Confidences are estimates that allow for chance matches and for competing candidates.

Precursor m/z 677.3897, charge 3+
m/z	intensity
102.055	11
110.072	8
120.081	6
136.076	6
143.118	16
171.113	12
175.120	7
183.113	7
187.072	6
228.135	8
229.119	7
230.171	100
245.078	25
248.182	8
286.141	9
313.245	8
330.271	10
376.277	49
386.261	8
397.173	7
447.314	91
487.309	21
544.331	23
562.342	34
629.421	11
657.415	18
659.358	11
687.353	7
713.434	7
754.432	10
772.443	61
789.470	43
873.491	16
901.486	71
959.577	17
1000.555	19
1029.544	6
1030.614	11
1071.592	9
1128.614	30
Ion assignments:
y1 376.277
y2 447.314
y3 562.342
y5 789.470
y7 959.577
y8 1030.614
b2 487.309
b3 544.331
b4 657.415
b5 772.443
b6 901.486
b7 1000.555
b8 1071.592
b9 1128.614
y4-NH3 659.358
b5-H2O 754.432
a1 330.271
a4 629.421
a6 873.491
internal-GL-CO 143.118
internal-GL 171.113
internal-EG 187.072
internal-IN 228.135
internal-LD 229.119
internal-DE 245.078
internal-GLD 286.141
imm. E 102.055
intact tag 230.171
Proposed peptide: K[TMT6plex]EGLDEVAGIINDAK[TMT6plex] [0.98]
Modified residues: a TMT 6/10/11-plex tag on K1 and a TMT 6/10/11-plex tag on K15 | Chemical formula: C83[13C]8H154N20[15N]2O29 | Cleavages seen: 12 of 14 | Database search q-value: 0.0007 | Taxon: Homo sapiens | Precursor neutral mass: 2029.147 Da

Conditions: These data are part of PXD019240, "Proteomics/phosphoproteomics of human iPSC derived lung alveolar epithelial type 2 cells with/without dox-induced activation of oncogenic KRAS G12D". The origin of the sample is Homo sapiens. Recorded for this sample: strain: iPSC line with NKX2-1 GFP and SFTPC tdTomato reporters; material: iPSC-derived alveolar epithelial type 2 cells; genotype: doxycycline-inducible KRAS G12D in AAVS1; extract: whole proteome; tmt mix: doxycycline vs vehicle. Cleavage enzyme: trypsin. The peptides were measured on Q Exactive HF-X. The peak lists were processed by MaxQuant, which moves fragments of known charge to their 1+ m/z.